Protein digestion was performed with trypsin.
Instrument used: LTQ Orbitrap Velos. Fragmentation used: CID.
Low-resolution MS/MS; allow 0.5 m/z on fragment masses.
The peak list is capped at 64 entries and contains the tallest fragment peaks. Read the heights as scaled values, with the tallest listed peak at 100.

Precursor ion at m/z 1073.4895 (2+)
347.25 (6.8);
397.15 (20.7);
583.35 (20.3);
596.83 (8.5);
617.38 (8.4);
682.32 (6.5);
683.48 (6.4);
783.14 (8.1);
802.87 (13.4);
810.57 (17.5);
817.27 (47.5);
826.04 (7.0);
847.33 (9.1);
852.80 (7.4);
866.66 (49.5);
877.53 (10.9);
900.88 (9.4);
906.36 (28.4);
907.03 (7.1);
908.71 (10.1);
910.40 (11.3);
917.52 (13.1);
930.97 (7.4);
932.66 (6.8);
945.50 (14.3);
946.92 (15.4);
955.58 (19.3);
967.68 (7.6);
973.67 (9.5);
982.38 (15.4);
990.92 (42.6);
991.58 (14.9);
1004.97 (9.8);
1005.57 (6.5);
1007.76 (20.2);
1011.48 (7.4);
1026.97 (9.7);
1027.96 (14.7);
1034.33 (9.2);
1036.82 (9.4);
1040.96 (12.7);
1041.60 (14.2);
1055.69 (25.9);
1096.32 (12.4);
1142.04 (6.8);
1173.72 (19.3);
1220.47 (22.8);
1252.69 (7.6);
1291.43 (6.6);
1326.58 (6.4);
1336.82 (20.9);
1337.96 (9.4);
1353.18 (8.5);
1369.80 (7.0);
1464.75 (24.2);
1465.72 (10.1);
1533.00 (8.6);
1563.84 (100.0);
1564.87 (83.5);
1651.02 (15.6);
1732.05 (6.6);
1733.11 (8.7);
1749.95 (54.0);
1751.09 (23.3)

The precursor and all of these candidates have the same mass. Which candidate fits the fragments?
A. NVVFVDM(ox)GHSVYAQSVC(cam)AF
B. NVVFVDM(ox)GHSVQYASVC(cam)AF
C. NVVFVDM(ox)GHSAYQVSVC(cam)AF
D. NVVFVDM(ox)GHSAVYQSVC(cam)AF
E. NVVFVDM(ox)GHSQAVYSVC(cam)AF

It's C: NVVFVDM(ox)GHSAYQVSVC(cam)AF.

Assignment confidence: confident, 99%
What each peak is:
y3+	397.15
y5+	583.35
y6+	682.32
y7+	810.57
b15-H2O++	817.27
b15++	826.04
b16-H2O++	866.66
y16-H2O++	908.71
y16++	917.52
y8-H2O+ or b17++	955.58
y8+	973.67
b18++	990.92
y18-H2O++	1007.76
b11+	1173.72
b12+	1336.82
b12+ 13C	1337.96
b13+	1464.75
b13+ 13C	1465.72
b14+	1563.84
b14+ 13C	1564.87
b15+	1651.02
b16-H2O+	1732.05
b16+	1749.95
b16+ 13C	1751.09